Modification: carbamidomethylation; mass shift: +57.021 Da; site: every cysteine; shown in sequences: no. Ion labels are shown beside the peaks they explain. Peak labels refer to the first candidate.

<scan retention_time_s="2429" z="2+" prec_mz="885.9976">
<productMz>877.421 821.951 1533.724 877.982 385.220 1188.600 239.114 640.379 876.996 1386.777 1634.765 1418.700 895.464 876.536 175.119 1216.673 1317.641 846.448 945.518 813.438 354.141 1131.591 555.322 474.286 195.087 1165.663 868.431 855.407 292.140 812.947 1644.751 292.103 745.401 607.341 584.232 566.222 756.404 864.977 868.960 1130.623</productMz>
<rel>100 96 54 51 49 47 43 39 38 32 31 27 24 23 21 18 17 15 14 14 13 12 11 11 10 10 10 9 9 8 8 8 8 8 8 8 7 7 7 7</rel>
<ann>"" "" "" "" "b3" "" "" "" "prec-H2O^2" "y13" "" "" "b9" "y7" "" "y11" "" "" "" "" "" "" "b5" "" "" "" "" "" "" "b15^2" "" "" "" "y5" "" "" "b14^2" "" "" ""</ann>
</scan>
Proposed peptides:
1. RLDAVPGADRLPYSLK: 90%
Molecular formula: C79H131N23O23; Protein: Aconitate hydratase A (acnA, Q0RP21); Neutral mass: 1769.981 Da; Residues whose order the peaks leave open: R1-D3, A4-V5, P6-D9, R10-L11, P12-S14

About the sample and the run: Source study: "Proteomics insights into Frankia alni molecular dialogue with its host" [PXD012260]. Sampled organism(s): Frankia alni ACN14a. Cleaved with trypsin. Spectra were acquired on Q Exactive.